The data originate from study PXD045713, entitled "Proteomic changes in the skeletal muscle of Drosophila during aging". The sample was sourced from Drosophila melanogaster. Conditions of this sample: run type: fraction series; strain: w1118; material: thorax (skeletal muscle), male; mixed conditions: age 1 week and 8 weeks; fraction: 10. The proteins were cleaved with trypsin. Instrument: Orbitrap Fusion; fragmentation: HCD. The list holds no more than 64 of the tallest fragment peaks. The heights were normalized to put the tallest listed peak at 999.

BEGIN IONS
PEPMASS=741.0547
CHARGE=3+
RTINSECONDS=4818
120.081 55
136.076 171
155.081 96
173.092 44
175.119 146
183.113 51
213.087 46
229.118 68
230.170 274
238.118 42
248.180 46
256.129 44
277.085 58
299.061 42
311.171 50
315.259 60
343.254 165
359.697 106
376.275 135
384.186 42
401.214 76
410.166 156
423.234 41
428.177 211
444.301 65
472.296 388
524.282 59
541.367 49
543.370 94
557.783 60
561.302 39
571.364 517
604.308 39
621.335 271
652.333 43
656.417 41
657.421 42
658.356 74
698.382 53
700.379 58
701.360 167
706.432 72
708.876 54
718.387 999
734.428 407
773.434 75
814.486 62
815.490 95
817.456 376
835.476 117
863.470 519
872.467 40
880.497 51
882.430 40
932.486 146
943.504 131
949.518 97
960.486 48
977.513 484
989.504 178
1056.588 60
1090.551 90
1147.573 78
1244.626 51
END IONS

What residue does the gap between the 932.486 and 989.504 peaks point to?
A difference of 57.018 is observed; it matches glycine (G), residue mass 57.021.

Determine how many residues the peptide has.
Its length is 18 residues.

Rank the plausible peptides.
[TMT6plex]-LEVYENPGTGDVPPTFTR (prob. 90%)

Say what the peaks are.
175.119 y1
423.234 y3
524.282 y4
621.335 y5
311.171 y5^2
718.387 y6
359.697 y6^2
817.456 y7
932.486 y8
989.504 y9
1090.551 y10
1147.573 y11
1244.626 y12
343.254 b1
472.296 b2
571.364 b3
734.428 b4
863.470 b5
977.513 b6
604.308 y5-17
700.379 y6-18
701.360 y6-17
960.486 b6-17
315.259 a1
444.301 a2
543.370 a3
706.432 a4
835.476 a5
949.518 a6
155.081 internal PG
229.118 internal EV
238.118 internal PGT-18
256.129 internal PGT
428.177 internal PGTGD
120.081 imm. F
136.076 imm. Y
230.170 cleaved tag

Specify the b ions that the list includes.
b1, b2, b3, b4, b5 and b6.

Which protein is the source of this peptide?
Stretchin-Mlck, isoform R (Strn-Mlck, A1ZA73), residues 1332 to 1349.